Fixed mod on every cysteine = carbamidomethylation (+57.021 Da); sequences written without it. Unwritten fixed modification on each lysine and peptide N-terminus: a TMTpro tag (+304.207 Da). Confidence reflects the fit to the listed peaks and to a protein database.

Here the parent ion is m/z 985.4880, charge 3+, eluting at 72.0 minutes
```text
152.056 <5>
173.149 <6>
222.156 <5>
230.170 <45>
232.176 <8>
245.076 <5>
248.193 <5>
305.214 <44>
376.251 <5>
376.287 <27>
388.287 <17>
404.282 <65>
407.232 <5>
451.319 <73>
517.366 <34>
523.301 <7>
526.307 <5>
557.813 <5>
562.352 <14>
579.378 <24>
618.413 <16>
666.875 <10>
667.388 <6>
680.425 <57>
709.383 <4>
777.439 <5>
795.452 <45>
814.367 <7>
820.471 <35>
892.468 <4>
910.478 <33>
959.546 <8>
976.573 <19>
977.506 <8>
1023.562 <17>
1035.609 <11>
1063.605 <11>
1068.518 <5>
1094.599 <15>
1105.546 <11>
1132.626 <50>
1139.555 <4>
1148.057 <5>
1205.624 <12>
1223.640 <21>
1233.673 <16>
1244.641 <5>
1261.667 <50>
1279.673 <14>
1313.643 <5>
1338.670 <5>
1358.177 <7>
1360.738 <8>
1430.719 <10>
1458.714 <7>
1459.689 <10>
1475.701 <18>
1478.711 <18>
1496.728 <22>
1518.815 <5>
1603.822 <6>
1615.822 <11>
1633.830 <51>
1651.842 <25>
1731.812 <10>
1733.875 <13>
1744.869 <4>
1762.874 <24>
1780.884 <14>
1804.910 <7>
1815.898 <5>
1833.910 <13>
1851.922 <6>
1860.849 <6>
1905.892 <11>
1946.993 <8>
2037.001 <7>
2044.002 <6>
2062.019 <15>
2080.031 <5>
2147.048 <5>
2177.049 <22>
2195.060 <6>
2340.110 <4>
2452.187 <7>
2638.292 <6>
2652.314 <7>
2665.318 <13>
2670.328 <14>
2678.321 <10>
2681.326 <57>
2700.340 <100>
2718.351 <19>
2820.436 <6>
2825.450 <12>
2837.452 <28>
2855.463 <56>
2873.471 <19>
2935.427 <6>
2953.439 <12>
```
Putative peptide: VITSDRSS(ph)EVGTDEALDDTQK (60%); VITSDRS(ph)SEVGTDEALDDTQK (40%)
Same sequence; the site is what is uncertain.
From protein: STE20-like serine/threonine-protein kinase (Slk, O54988)
Organism: Mus musculus
Observed mass: 2953.442 Da
Identified fragments, assuming the first: 245.076 -> int. DE, 305.214 -> tag ion, 376.287 -> a1+, 404.282 -> b1+, 451.319 -> y1+, 517.366 -> b2+, 523.301 -> b7-H2O++, 562.352 -> y2-NH3+, 579.378 -> y2+, 618.413 -> b3+, 680.425 -> y3+, 709.383 -> b11-H3PO4++, 777.439 -> y4-H2O+, 795.452 -> y4+, 820.471 -> b5+, 892.468 -> y5-H2O+, 910.478 -> y5+, 959.546 -> b6-NH3+, 976.573 -> b6+, 1023.562 -> y6+, 1035.609 -> a7+, 1063.605 -> b7+, 1094.599 -> y7+, 1132.626 -> b8-H3PO4+, 1139.555 -> b19-H3PO4++, 1205.624 -> y8-H2O+, 1223.640 -> y8+, 1261.667 -> b9-H3PO4+, 1338.670 -> y9+, 1360.738 -> b10-H3PO4+, 1430.719 -> a10+, 1458.714 -> b10+, 1496.728 -> y11+, 1518.815 -> b12-H3PO4+, 1633.830 -> b13-H3PO4+, 1731.812 -> b13+, 1762.874 -> b14-H3PO4+, 1833.910 -> b15-H3PO4+, 1860.849 -> b14+, 1946.993 -> b16-H3PO4+, 2037.001 -> y16-H3PO4+, 2062.019 -> b17-H3PO4+, 2177.049 -> b18-H3PO4+, 2340.110 -> y19-H3PO4+

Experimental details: Biological source: Mus musculus. Experimental condition: material: chondrocytes; extract: phosphopeptide enriched (Fe-NTA); fraction: 01. For digestion, trypsin was used. Recorded on Orbitrap Fusion Lumos.